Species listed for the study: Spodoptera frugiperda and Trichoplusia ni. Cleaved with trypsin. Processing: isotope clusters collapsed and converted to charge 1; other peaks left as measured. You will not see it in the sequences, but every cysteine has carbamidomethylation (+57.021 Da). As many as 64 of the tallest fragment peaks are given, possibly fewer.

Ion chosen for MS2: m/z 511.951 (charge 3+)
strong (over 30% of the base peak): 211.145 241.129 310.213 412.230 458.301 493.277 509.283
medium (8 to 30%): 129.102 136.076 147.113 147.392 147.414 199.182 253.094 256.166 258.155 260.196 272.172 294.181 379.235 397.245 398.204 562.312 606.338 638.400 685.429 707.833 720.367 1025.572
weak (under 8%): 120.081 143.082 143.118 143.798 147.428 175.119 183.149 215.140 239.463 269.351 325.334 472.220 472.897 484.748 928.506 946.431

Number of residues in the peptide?
14 residues.

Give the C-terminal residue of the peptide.
Lysine, written K.

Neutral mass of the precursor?
Using (m/z − 1.00728) × 3, the mass is 1532.831 Da.

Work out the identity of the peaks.
y1 147.113; y2 260.196; y4 458.301; y6 685.429; y8 928.506; y9 1025.572; b2 258.155; b4 412.230; b5 509.283; b6 606.338; b7 720.367; y1-H2O 129.102; b2-NH3 241.129; b9-NH3 946.431; int. LP-CO 183.149; int. LP 211.145; int. TI 215.140

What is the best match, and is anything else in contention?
{"TRPGPPNENLPTIK": "high, 99%"}

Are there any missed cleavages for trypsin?
The peptide contains none.